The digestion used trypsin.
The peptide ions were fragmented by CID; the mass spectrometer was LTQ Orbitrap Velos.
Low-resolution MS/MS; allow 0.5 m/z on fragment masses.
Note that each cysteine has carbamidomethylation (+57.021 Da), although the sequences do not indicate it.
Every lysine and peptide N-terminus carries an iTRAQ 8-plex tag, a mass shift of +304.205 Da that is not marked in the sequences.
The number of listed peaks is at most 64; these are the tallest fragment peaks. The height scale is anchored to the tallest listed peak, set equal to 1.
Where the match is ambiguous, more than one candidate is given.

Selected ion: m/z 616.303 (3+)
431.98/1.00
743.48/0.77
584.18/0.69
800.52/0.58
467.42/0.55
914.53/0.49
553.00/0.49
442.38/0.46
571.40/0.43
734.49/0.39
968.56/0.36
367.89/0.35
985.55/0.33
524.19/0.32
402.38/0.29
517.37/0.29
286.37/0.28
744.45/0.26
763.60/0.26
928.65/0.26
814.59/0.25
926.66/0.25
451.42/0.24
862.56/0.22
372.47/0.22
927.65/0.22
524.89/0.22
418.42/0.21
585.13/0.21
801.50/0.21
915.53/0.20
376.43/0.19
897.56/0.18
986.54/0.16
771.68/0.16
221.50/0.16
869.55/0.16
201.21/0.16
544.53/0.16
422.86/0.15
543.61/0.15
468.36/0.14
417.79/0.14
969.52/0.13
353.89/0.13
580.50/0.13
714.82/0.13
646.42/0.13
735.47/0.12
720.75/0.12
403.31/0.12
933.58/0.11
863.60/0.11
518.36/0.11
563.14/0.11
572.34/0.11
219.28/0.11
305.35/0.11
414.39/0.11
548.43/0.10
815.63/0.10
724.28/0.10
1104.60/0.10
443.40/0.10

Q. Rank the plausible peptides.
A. HEYQANGPEDLNR [0.99]

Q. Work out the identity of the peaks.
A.
- y3, 402.38
- y4, 517.37
- y5, 646.42
- y6, 743.48
- y6++, 372.47
- y7, 800.52
- y8, 914.53
- y9, 985.55
- b1, 442.38
- b2, 571.40
- b2++, 286.37
- b3, 734.49
- b3++, 367.89
- b4, 862.56
- b4++, 431.98
- b5, 933.58
- b5++, 467.42
- b6++, 524.19
- b7, 1104.60
- b7++, 553.00
- a1, 414.39
- b1 13C, 443.40
- y4 13C, 518.36
- b2 13C, 572.34
- b3 13C, 735.47
- y6 13C, 744.45
- y7 13C, 801.50
- b4 13C, 863.60
- y9 13C, 986.54

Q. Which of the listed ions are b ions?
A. b1, b2, b3, b4, b5, b6 and b7.

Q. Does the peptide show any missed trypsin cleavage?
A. Missed sites: 0.

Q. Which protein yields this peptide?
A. Destrin (Dstn, Q7M0E3, Rattus norvegicus), residues 133 to 145; it is shared, with other genes numbering 1.

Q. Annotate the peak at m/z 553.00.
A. You are looking at b7++ at m/z 553.00, which corresponds to the first 7 residues (HEYQANG), charge 2+.